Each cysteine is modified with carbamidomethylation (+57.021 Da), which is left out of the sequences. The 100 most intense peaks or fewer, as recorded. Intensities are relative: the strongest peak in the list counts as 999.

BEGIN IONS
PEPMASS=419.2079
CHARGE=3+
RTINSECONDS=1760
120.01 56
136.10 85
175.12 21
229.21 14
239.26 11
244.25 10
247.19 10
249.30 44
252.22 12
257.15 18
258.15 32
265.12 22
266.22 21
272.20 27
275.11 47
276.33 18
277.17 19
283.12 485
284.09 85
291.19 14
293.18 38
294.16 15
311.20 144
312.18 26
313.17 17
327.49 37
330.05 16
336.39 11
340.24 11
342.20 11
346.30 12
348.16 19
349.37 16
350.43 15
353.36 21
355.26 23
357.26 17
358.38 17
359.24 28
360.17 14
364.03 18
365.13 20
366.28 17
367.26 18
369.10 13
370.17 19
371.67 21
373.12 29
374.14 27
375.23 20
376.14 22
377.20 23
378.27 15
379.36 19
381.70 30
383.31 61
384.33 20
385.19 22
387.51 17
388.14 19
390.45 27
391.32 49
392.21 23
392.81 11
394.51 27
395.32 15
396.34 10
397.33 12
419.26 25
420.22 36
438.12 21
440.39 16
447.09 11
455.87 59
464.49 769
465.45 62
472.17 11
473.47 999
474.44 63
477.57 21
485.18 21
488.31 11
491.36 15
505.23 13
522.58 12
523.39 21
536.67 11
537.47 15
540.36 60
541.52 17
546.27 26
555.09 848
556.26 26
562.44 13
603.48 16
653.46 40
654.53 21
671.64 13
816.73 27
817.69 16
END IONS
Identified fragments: 540.36 (y4) | 653.46 (y5) | 473.47 (y7^2) | 555.09 (y8^2) | 311.20 (b2) | 464.49 (y7-H2O^2) | 283.12 (a2) | 136.10 (immonium Y) | 541.52 (y4 M+1) | 654.53 (y5 M+1)
Peptide matches:
* FYEYLQHQK [high]
Mods: none; Share of listed intensity explained: 63%; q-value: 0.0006; Observed mass: 1254.602 Da

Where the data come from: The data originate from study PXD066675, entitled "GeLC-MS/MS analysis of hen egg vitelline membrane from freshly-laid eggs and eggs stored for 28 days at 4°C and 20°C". Organism: Gallus gallus. The sample: strain: Lohmann Tradition laying hens; material: egg vitelline membrane; time: 28 days storage; treatment: storage at 20 °C. The protein sample was treated with trypsin for digestion. Tandem mass spectra were obtained on LTQ Orbitrap Velos. Low-resolution MS/MS; allow 0.5 m/z on fragment masses.